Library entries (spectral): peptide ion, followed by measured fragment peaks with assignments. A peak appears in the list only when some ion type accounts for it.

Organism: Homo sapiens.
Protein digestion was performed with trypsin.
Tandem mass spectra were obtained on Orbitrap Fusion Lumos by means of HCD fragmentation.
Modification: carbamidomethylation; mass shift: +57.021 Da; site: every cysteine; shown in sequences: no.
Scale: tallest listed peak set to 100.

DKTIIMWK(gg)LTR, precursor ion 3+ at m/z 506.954
158.093 | 4 y1-NH3
159.091 | 54 imm W
175.119 | 27 y1
187.144 | 22 internal-TI-CO
197.128 | 6 internal-TI-H2O
215.139 | 14 internal-TI
226.119 | 20 b2-H2O
244.129 | 12 b2
276.167 | 42 y2
290.132 | 10 internal-MW-CO
316.198 | 9 y4²⁺
318.126 | 7 internal-MW
327.166 | 9 b3-H2O
328.224 | 13 internal-TII
345.177 | 13 b3
389.251 | 98 y3
409.238 | 31 y5²⁺
458.262 | 31 b4
474.763 | 11 y6²⁺
553.334 | 12 b5-H2O
571.346 | 30 b5
631.389 | 88 y4
684.371 | 8 b6-H2O
702.388 | 24 b6
817.469 | 100 y5
888.473 | 6 b7
948.509 | 39 y6
1061.598 | 16 y7
Match confidence: 99%